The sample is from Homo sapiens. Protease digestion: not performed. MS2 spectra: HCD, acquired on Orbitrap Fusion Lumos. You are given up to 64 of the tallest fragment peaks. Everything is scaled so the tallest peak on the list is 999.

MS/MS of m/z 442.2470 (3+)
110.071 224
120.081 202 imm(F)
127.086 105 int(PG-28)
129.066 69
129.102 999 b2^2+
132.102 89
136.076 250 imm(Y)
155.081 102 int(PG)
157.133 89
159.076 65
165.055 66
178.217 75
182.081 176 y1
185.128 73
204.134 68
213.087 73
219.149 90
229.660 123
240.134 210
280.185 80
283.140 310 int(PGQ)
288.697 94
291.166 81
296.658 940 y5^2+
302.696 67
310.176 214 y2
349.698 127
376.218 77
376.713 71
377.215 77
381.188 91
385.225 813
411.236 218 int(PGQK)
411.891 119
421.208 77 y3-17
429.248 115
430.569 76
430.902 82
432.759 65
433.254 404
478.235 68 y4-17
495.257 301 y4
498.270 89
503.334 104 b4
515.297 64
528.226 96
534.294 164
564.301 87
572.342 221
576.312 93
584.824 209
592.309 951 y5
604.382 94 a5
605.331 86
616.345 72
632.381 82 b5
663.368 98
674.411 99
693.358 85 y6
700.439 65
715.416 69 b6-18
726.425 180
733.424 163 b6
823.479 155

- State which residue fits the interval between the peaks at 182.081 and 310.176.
  The interval measures 128.095 and matches lysine (K), residue mass 128.095.

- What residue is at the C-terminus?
  Y = tyrosine.

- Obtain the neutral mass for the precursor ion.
  1323.719 Da, found by subtracting 1.00728 from the m/z and multiplying the difference by 3.

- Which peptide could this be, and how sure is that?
  * KKFVETPGQKY - 0.99

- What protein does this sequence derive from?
  Lupus La protein (SSB, P05455), residues 165 to 175.

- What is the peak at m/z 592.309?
  The peak at m/z 592.309 belongs to y5, i.e. the last 5 residues (PGQKY), charge 1+.